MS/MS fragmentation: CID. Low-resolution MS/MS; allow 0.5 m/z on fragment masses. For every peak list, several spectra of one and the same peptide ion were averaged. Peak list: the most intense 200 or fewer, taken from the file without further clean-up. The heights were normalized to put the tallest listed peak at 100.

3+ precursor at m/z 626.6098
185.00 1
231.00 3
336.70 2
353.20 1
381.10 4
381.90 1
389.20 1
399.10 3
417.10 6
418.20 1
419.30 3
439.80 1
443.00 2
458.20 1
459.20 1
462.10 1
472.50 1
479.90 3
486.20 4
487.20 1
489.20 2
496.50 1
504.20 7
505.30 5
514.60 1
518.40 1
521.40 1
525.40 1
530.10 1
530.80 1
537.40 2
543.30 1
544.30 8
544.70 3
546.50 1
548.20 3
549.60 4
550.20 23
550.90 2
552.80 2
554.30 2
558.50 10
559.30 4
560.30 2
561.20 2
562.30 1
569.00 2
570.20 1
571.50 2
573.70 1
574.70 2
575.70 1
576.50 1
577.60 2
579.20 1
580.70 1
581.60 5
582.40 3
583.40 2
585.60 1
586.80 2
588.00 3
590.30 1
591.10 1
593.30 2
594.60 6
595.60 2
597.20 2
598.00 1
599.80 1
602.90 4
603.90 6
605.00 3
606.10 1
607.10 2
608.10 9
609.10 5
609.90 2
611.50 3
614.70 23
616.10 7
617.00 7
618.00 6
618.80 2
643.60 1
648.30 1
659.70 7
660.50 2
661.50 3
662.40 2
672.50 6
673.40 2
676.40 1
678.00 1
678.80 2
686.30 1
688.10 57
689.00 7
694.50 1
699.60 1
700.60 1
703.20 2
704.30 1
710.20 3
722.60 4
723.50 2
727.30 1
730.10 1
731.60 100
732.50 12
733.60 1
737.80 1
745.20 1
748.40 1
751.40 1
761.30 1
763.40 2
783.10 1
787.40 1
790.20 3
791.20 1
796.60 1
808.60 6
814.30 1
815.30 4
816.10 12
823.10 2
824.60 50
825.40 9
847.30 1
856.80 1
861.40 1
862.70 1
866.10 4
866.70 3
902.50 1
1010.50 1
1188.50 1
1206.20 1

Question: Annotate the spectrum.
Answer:
  731.60 y14++
  688.10 y13++
  824.60 y15++
  550.20 y15+++
  558.50 y10++
  504.20 b4+
  616.10 y11++
  603.90 b11++
  672.50 y6+
  417.10 b3+
  486.20 b4-H2O+
  399.10 b3-H2O+
  231.00 b2+
  673.40 y6+ iso1
  487.20 b4-H2O+ iso1
  418.20 b3+ iso1

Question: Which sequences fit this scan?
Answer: DDWSGSDGRDDPIEVSK
Confidence in the match: 0.99

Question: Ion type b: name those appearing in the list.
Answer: b2, b3, b4 and b11.